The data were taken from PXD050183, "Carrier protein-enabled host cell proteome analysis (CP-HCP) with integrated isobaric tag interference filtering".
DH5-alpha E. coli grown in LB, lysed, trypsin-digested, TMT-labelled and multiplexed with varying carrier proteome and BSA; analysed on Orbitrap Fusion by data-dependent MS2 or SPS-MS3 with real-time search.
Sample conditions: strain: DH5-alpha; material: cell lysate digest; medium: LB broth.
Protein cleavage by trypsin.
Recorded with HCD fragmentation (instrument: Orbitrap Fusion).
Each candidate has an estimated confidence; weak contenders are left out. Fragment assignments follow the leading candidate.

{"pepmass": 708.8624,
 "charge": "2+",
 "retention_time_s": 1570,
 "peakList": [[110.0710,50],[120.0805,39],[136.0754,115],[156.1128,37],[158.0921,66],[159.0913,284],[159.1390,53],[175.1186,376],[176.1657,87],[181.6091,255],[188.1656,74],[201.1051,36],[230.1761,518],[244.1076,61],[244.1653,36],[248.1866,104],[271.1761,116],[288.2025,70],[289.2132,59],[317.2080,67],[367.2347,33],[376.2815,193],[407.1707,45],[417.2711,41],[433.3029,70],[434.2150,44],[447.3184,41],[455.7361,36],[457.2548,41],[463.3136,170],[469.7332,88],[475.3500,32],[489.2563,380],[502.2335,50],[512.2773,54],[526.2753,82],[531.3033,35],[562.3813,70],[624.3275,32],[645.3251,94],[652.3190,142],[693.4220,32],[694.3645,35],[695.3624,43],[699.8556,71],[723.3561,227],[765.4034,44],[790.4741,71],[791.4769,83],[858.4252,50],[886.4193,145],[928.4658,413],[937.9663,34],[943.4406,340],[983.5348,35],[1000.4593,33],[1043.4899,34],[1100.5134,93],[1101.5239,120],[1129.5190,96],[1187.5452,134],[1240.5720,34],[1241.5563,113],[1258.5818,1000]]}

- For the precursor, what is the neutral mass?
  Evaluating 2 × (m/z − 1.00728) gives 1415.710 Da.

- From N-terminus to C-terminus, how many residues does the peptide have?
  Number of residues: 10.

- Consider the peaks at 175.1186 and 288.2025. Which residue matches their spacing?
  Between the peaks lies a gap of 113.0839, matching leucine or isoleucine (L/I), for which the residue mass is 113.0841.

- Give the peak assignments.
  {"y7": 928.47, "b3": 489.26, "y1": 175.12, "b7": 943.44, "Imm-W": 159.09, "b5": 723.36, "b6": 886.42, "b4": 652.32, "a8": 1101.52, "y2-NH3": 271.18, "Imm-Y": 136.08, "b8": 1129.52, "y9": 1100.51, "p-H2O++": 699.86, "y2": 288.20, "b1": 317.21, "y1-NH3": 158.09, "internal GW": 244.11, "internal YGW": 407.17, "y6": 765.40, "y3-NH3": 457.25, "y5": 694.36, "y4": 531.30, "y8": 1043.49}

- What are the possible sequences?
  1) (+229.16)-SGDYAYGWLR - confident

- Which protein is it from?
  Peptide chain release factor 2 (prfB, P66024), residues 184 to 193.

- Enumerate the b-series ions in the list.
  b1, b3, b4, b5, b6, b7 and b8.

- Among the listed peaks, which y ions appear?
  y1, y2, y4, y5, y6, y7, y8 and y9.

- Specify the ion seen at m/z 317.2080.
  What appears at m/z 317.2080 is b1, namely the first residue (S), charge 1+.